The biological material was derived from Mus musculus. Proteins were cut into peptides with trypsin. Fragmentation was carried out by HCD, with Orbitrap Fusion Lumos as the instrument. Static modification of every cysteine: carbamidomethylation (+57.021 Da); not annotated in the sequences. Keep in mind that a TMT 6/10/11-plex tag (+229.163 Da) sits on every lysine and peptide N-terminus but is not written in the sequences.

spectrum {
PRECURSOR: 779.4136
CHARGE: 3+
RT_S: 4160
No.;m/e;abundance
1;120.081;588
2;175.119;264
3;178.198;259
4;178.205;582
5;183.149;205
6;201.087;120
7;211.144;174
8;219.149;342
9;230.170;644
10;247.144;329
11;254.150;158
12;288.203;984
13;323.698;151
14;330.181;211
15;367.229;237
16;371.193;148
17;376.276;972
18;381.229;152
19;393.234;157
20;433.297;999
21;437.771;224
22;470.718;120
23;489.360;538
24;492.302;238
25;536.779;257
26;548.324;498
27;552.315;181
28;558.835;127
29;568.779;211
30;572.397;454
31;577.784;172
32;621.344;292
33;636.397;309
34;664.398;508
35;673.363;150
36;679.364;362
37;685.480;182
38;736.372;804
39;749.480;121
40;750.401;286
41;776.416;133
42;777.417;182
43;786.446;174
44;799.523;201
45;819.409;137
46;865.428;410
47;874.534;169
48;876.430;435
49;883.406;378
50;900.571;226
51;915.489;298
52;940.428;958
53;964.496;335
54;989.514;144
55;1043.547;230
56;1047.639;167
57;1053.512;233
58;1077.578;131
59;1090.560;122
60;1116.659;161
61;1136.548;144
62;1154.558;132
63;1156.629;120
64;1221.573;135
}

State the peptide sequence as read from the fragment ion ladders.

Precursor m/z 779.4136, charge 3+, neutral mass 2335.219 Da.

The y series goes from the C-terminus, and its starting value is water plus a proton (19.018):
y1 376.276: +357.258 = K(+229.16)
y2 489.360: +113.084 = L/I
y3 636.397: +147.037 = M(+15.99)
y4 749.480: +113.083 = L/I
MH+ - last y ion: 1586.75 = residues left unassigned

The b series goes from the N-terminus, and its starting value is a proton (1.007):
b1 393.234: +392.227 = Y with the terminal +229.16
b2 492.302: +99.068 = V
b3 621.344: +129.042 = E
b4 736.372: +115.028 = D
b5 883.406: +147.034 = M(+15.99)
b6 940.428: +57.022 = G
b7 1053.512: +113.084 = L/I
b8 1154.558: +101.046 = T

b 1154.558 plus y 749.480 differs from the neutral mass plus two protons by 433.20 = residues left unassigned

Reading, N- to C-terminus: YVEDM(+15.99)GLT[433.20]LM(+15.99)LK (unresolved stretches are given as masses). Read L as L or I.

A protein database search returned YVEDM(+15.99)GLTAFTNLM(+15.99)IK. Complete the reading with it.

AFTN weighs 433.196, for the gap of 433.20.
The whole peptide comes to 2335.221 Da, against 2335.219 measured.

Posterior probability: 99%
Interpreted peaks:
- 376.276: y1
- 940.428: b6
- 736.372: b4
- 230.170: whole tag
- 120.081: Imm-F
- 489.360: y2
- 572.397: y3-64
- 876.430: b6-64
- 883.406: b5
- 636.397: y3
- 621.344: b3
- 492.302: b2
- 1053.512: b7
- 900.571: y6-64
- 799.523: y5-64
- 685.480: y4-64
- 1047.639: y7-64
- 393.234: b1
- 989.514: b7-64
- 1136.548: b8-18
- 819.409: b5-64
- 1154.558: b8
- 1090.560: b8-64
- 749.480: y4